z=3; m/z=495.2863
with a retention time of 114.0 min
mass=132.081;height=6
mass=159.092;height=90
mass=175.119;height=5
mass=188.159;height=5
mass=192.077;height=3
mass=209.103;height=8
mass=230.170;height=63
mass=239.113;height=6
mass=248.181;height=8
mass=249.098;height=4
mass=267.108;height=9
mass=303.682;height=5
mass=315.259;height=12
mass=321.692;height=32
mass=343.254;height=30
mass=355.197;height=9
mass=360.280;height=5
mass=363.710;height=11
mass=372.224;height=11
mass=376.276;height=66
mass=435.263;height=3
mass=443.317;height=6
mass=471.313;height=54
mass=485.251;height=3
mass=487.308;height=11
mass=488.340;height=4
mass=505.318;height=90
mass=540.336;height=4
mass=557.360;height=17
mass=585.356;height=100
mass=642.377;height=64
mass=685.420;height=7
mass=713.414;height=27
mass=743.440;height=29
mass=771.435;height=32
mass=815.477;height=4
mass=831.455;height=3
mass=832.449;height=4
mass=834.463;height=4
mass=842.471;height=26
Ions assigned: y1 +K(+229.16) = 376.276 | y2 +E = 505.318 | y3 +H = 642.377 | y3++ = 321.692 | y4 +A = 713.414 | b1 +(+229.16)-L = 343.254 | b2 +Q = 471.313 | b3 +N = 585.356 | b4 +W = 771.435 | b5 +A = 842.471 | y2-H2O = 487.308 | a1 = 315.259 | a2 = 443.317 | a3 = 557.360 | a4 = 743.440 | int AH = 209.103 | int HE-CO = 239.113 | int HE-H2O = 249.098 | int HE = 267.108 | imm. W = 159.092 | whole tag = 230.170
Sequences that fit: {"(+229.16)-LQNWAHEK(+229.16)": "very strong, 99%"}
PTMs: a TMT 6/10/11-plex tag on the N-terminus and a TMT 6/10/11-plex tag on K8 | Chemical formula: C62[13C]8H108N16[15N]2O17 | Theoretical neutral mass: 1482.8349 Da | Share of listed intensity explained: 88% | Bond coverage: 7 of 7 | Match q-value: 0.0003 | Protein match: Vacuolar protein sorting-associated protein 11 homolog (VPS11, Q9H270) | Precursor neutral mass: 1482.837 Da | Stretches of unproven order: none

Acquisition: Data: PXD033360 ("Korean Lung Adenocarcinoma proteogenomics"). The sample was taken from Homo sapiens. The enzyme used for digestion was trypsin. Fragmentation: HCD; instrument: Q Exactive.